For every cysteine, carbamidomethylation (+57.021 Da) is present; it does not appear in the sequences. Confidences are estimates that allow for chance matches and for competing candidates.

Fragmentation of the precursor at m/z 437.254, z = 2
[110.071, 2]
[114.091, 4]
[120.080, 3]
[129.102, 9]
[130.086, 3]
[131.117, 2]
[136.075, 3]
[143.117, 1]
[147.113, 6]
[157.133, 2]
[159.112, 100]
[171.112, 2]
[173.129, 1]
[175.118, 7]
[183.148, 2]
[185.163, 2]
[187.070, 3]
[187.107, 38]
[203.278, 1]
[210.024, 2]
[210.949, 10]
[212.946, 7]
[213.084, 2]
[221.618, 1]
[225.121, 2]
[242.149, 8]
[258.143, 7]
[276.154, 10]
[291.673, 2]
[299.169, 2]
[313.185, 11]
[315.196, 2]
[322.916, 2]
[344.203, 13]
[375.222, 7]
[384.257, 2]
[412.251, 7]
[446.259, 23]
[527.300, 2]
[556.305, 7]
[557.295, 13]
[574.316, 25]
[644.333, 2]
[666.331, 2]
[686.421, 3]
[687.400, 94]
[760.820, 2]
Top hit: SVIQAVQ(+0.98)K, probability 0.65 or SVLQAVQ(+0.98)K, probability 0.35
The I/L forms fit the peaks equally well.
Observed mass: 872.493 Da
Identified fragments (first sequence): 129.10 is y1-H2O | 130.09 is y1-NH3 | 143.12 is AV-CO internal | 147.11 is y1 | 159.11 is a2 | 171.11 is AV internal | 187.11 is b2 | 242.15 is IQ internal | 258.14 is y2-H2O | 276.15 is y2 | 299.17 is QAV internal | 313.19 is IQA internal | 344.20 is y6^2 | 375.22 is y3 | 412.25 is VIQA internal | 446.26 is y4 | 557.30 is y5-NH3 | 574.32 is y5 | 687.40 is y6

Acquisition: The analysed material came from Homo sapiens. Cleaved with trypsin. Spectra were acquired by HCD fragmentation.